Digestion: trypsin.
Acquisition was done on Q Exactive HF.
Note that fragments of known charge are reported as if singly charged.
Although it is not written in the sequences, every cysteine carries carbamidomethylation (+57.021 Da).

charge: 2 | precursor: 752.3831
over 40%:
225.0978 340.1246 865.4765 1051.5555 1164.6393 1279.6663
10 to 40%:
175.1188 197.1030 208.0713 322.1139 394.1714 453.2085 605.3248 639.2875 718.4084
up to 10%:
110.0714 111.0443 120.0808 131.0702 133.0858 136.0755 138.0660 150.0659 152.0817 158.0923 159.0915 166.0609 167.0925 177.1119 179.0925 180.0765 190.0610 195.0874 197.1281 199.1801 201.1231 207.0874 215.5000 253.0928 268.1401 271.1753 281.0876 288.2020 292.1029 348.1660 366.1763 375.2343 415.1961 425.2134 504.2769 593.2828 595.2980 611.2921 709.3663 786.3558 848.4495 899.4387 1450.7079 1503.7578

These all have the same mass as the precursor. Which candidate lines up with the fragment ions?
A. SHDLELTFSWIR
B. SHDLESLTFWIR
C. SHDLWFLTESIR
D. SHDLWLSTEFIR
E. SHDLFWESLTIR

Candidate C, SHDLWFLTESIR. b and y ion matches: 9 for A, 8 for B, 16 for C, 10 for D and 10 for E.

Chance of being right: 99%
Annotated peaks: 175.12 is y1 +R, 288.20 is y2 +I, 375.23 is y3 +S, 504.28 is y4 +E, 605.32 is y5 +T, 718.41 is y6 +L, 865.48 is y7 +F, 1051.56 is y8 +W, 1164.64 is y9 +L, 1279.67 is y10 +D, 225.10 is b2 +SH, 340.12 is b3 +D, 453.21 is b4 +L, 639.29 is b5 +W, 786.36 is b6 +F, 899.44 is b7 +L, 158.09 is y1-NH3, 271.18 is y2-NH3, 848.45 is y7-NH3, 207.09 is b2-H2O, 322.11 is b3-H2O, 197.10 is a2, 425.21 is a4, 611.29 is a5, 1503.76 is precursor, 201.12 is int SI, 253.09 is int HD, 366.18 is int HDL, 415.20 is int DLW, 110.07 is Imm-H, 120.08 is Imm-F, 159.09 is Imm-W